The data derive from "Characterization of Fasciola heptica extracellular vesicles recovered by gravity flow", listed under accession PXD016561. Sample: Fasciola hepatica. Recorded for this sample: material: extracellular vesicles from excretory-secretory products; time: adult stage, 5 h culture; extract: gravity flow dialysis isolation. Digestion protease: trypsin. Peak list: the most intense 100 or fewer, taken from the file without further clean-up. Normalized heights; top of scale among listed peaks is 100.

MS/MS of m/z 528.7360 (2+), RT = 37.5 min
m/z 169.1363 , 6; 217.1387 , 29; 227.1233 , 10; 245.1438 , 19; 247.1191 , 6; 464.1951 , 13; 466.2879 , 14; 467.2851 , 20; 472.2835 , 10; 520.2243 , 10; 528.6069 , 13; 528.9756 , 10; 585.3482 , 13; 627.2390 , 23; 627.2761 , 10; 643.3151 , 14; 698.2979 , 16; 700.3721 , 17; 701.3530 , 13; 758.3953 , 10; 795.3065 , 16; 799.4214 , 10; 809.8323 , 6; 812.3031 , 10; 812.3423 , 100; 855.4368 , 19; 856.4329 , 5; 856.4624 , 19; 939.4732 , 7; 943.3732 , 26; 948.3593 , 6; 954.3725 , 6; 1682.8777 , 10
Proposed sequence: LMNAYC(+57.02)ER
Chance of being right: 0.98
Calculated mass: 1055.4528 Da | Precursor mass error: +4.4 ppm | Intensity explained: 43% | Neutral mass: 1055.457 Da
Labelled peaks: a2 217.1387; b2-H2O 227.1233; y3 464.1951; precursor-NH3^2 520.2243; y5 698.2979; y6-NH3 795.3065; y6 812.3423; y7 943.3732